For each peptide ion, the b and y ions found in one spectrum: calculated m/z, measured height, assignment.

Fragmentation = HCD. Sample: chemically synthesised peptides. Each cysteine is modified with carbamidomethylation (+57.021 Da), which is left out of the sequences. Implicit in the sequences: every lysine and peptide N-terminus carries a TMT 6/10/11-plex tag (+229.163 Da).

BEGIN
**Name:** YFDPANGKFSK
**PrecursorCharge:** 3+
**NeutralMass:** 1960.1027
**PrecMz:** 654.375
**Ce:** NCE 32
mz|Rel. Int.|annotation
653.90|999|y8++
512.83|500|y5++
393.23|110|b1+
540.30|60|b2+
610.38|60|y3+
463.31|50|y2+
784.95|50|y10++
376.28|40|y1+
676.37|40|b8++
569.85|30|y6++
484.32|20|y4++
711.41|20|y9++
823.42|20|b5+
605.37|10|y7++
749.91|10|b9++
937.46|10|b6+
END

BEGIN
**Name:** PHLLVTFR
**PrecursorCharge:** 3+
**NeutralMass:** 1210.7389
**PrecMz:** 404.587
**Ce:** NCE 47
mz|Rel. Int.|annotation
464.28|999|b2+
175.12|669|y1+
232.64|210|b2++
522.30|180|y4+
423.24|170|y3+
327.22|130|b1+
322.19|120|y2+
635.39|90|y5+
577.37|60|b3+
748.47|20|y6+
289.19|10|b3++
END

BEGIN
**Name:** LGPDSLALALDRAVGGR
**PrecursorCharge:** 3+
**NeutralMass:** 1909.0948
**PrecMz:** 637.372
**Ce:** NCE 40
mz|Rel. Int.|annotation
308.19|999|y6++
649.88|959|y13++
699.39|869|b5+
784.43|709|y16++
612.36|679|b4+
459.27|579|y5+
883.51|549|b7+
343.25|480|b1+
175.12|390|y1+
812.47|390|b6+
400.28|330|b2+
615.37|230|y6+
289.16|220|y3+
868.50|190|b16++
755.92|180|y15++
388.23|160|y4+
1067.63|100|b9+
549.82|80|y11++
726.42|80|b12++
457.76|70|y9++
996.59|70|b8+
514.30|60|y10++
606.36|60|y12++
707.39|60|y14++
914.52|60|y9+
811.48|50|b14++
232.14|40|y2+
365.70|40|y7++
1027.60|40|y10+
1295.74|40|b11+
422.24|30|y8++
843.48|20|y8+
END

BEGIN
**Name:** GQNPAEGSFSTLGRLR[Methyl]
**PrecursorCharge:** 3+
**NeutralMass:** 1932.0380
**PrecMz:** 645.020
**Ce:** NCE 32
mz|Rel. Int.|annotation
529.29|999|b3+
554.32|729|y10++
189.13|659|y1+
702.88|290|y13++
826.43|280|b6+
697.38|250|b5+
872.96|240|b15++
816.42|200|b14++
626.35|190|b4+
415.25|160|b2+
759.90|120|y14++
970.48|120|b8+
482.29|110|y8++
408.76|100|y7++
515.34|90|y4+
287.19|80|b1+
302.22|80|y2+
883.45|70|b7+
314.72|60|y5++
618.84|60|y11++
729.47|60|y6+
365.24|50|y6++
525.81|50|y9++
628.43|50|y5+
823.93|40|y15++
1107.63|40|y10+
258.17|30|y4++
1117.55|30|b9+
229.66|20|y3++
654.36|20|y12++
963.57|20|y8+
1204.58|20|b10+
1236.67|20|y11+
END